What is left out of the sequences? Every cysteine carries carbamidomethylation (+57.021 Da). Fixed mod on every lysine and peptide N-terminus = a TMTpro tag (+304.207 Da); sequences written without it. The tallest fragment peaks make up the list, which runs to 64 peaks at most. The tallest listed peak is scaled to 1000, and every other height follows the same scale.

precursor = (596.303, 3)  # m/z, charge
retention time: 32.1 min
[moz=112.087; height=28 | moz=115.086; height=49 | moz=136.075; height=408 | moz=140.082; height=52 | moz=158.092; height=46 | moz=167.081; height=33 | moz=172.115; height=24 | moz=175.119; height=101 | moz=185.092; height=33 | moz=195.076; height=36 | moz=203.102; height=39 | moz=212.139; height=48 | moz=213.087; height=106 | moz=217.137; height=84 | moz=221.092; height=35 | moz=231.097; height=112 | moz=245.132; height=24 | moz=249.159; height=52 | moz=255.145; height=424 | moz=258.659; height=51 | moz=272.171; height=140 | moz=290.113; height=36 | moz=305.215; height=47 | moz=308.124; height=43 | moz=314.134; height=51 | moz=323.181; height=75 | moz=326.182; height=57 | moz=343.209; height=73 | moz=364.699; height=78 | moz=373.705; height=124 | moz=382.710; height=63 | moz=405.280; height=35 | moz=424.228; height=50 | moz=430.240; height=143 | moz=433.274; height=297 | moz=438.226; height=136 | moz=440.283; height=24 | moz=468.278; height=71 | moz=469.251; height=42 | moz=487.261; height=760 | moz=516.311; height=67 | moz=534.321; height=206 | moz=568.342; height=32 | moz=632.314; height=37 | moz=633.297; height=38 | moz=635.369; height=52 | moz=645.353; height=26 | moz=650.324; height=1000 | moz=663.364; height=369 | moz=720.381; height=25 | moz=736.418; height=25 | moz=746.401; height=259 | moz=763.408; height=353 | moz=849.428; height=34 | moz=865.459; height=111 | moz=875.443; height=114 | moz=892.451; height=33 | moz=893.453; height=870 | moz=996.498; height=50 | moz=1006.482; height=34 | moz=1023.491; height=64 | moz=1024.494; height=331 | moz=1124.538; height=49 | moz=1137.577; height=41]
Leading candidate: QTETEMLYGSAPR (0.99)
Modified residues: only the fixed ones; Matched intensity: 86%; Backbone bonds with an ion: 12 of 12; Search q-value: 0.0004; Taxon: Homo sapiens; Residues whose order the peaks leave open: none
Peak annotations:
[moz=112.087; height=28; assignment=imm. R-NH3 | moz=115.086; height=49; assignment=unassigned | moz=136.075; height=408; assignment=imm. Y | moz=140.082; height=52; assignment=unassigned | moz=158.092; height=46; assignment=y1-NH3 | moz=167.081; height=33; assignment=unassigned | moz=172.115; height=24; assignment=unassigned | moz=175.119; height=101; assignment=y1 | moz=185.092; height=33; assignment=unassigned | moz=195.076; height=36; assignment=unassigned | moz=203.102; height=39; assignment=TE-CO internal | moz=212.139; height=48; assignment=unassigned | moz=213.087; height=106; assignment=TE-H2O internal | moz=217.137; height=84; assignment=ML-CO internal | moz=221.092; height=35; assignment=YG internal | moz=231.097; height=112; assignment=TE internal | moz=245.132; height=24; assignment=ML internal | moz=249.159; height=52; assignment=unassigned | moz=255.145; height=424; assignment=y2-NH3 | moz=258.659; height=51; assignment=unassigned | moz=272.171; height=140; assignment=y2 | moz=290.113; height=36; assignment=YGS-H2O internal | moz=305.215; height=47; assignment=tag ion | moz=308.124; height=43; assignment=YGS internal | moz=314.134; height=51; assignment=unassigned | moz=323.181; height=75; assignment=unassigned | moz=326.182; height=57; assignment=y3-NH3 | moz=343.209; height=73; assignment=y3 | moz=364.699; height=78; assignment=unassigned | moz=373.705; height=124; assignment=unassigned | moz=382.710; height=63; assignment=unassigned | moz=405.280; height=35; assignment=a1 | moz=424.228; height=50; assignment=unassigned | moz=430.240; height=143; assignment=y4 | moz=433.274; height=297; assignment=b1 | moz=438.226; height=136; assignment=unassigned | moz=440.283; height=24; assignment=unassigned | moz=468.278; height=71; assignment=unassigned | moz=469.251; height=42; assignment=y5-H2O | moz=487.261; height=760; assignment=y5 | moz=516.311; height=67; assignment=b2-H2O | moz=534.321; height=206; assignment=b2 | moz=568.342; height=32; assignment=unassigned | moz=632.314; height=37; assignment=y6-H2O | moz=633.297; height=38; assignment=y6-NH3 | moz=635.369; height=52; assignment=a3 | moz=645.353; height=26; assignment=b3-H2O | moz=650.324; height=1000; assignment=y6 | moz=663.364; height=369; assignment=b3 | moz=720.381; height=25; assignment=unassigned | moz=736.418; height=25; assignment=unassigned | moz=746.401; height=259; assignment=b4-H2O | moz=763.408; height=353; assignment=y7 | moz=849.428; height=34; assignment=unassigned | moz=865.459; height=111; assignment=a5 | moz=875.443; height=114; assignment=b5-H2O | moz=892.451; height=33; assignment=unassigned | moz=893.453; height=870; assignment=b5 | moz=996.498; height=50; assignment=a6 | moz=1006.482; height=34; assignment=b6-H2O | moz=1023.491; height=64; assignment=y9 | moz=1024.494; height=331; assignment=b6 | moz=1124.538; height=49; assignment=y10 | moz=1137.577; height=41; assignment=b7]

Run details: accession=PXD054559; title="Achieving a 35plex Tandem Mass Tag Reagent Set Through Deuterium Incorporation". Organism: Homo sapiens. Conditions of this sample: material: cells. Protein digestion was performed with trypsin. The peptide ions were fragmented by HCD.